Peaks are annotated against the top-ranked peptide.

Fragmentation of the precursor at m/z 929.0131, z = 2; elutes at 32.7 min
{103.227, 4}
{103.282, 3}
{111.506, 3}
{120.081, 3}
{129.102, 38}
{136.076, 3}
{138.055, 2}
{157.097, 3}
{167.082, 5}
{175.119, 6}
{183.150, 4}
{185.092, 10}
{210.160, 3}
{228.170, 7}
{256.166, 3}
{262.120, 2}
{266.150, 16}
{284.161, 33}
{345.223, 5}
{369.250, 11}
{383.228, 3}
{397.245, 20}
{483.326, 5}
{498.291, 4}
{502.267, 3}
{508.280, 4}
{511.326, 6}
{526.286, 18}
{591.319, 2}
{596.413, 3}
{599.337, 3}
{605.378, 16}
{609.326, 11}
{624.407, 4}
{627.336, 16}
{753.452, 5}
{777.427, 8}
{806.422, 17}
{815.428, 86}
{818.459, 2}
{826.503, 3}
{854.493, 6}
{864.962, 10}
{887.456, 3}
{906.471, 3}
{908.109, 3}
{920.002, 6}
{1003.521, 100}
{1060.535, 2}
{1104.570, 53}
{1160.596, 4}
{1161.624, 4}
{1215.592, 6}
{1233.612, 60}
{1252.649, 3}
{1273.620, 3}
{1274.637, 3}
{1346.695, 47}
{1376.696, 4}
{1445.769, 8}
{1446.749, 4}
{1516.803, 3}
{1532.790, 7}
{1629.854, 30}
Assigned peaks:
mz,ion
1003.521,y9
815.428,y15++
1233.612,y11
1104.570,y10
1346.695,y12
284.161,internal-VPS
1629.854,y15
397.245,internal-PSVI
526.286,internal-PSVIE
806.422,y15-H2O++
266.150,internal-VPS-H2O
605.378,y5
627.336,internal-PSVIET
185.092,internal-PS
864.962,y16++
777.427,y7
1445.769,y13
228.170,b2
1532.790,y14
854.493,b8
175.119,y1
1215.592,y11-H2O
511.326,b5
920.002,parent-H2O++
483.326,a5
345.223,y3
167.082,internal-PS-H2O
753.452,b7
624.407,b6
906.471,y8
120.081,Imm-F
596.413,a6
826.503,a8
1252.649,b12
502.267,y9++
210.160,b2-H2O
383.228,internal-VPSV
157.097,internal-PS-CO
Top hit: KVPSVIETPEGDFIGIR
Estimated confidence: 99%
Calculated mass: 1856.0044 Da
Error: +3.9 ppm
Matched intensity: 83%
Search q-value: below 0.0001
Measured neutral mass: 1856.012 Da
Residues the ladder does not order: G11-D12, F13-I14, G15-I16

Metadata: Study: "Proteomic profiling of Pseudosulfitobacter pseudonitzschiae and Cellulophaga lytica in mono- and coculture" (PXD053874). The study's record names Cellulophaga lytica and Pseudosulfitobacter pseudonitzschiae. Sample conditions: material: cells from agar colonies; medium: RMAR agar (1.2% agar). The protease used was trypsin. Tandem mass spectra were obtained on Orbitrap Exploris 480 by means of HCD fragmentation.